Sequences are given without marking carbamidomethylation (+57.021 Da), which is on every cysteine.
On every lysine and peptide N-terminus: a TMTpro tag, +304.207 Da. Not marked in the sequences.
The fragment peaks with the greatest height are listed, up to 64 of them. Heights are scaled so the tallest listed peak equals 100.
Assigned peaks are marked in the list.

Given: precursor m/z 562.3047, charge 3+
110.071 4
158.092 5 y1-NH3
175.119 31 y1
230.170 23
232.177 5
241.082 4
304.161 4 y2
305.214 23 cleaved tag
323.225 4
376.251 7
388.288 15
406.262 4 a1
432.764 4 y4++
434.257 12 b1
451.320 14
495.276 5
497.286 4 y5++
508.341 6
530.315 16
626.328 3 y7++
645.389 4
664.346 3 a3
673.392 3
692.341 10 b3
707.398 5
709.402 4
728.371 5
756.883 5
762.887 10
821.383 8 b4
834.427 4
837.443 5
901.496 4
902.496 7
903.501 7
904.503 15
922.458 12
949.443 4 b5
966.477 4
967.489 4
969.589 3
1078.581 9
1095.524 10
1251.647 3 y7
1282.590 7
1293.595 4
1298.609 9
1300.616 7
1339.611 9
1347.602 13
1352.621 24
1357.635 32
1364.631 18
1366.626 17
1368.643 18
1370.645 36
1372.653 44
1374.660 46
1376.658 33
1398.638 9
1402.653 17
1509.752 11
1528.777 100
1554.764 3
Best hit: EEEEQKER (highly likely)
Chemical formula: C58[13C]14H119N15[15N]4O26 | Precursor error: -0.1 ppm | Matched intensity: 15% | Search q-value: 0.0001 | From protein: Apoptotic chromatin condensation inducer in the nucleus (Acin1, Q9JIX8) | Position in protein: 1255-1262

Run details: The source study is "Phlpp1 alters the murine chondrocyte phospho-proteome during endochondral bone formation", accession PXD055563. Derived from Mus musculus. Sample details: material: chondrocytes; extract: total protein (unenriched); fraction: 07. Protease used: trypsin. Instrument = Orbitrap Fusion Lumos.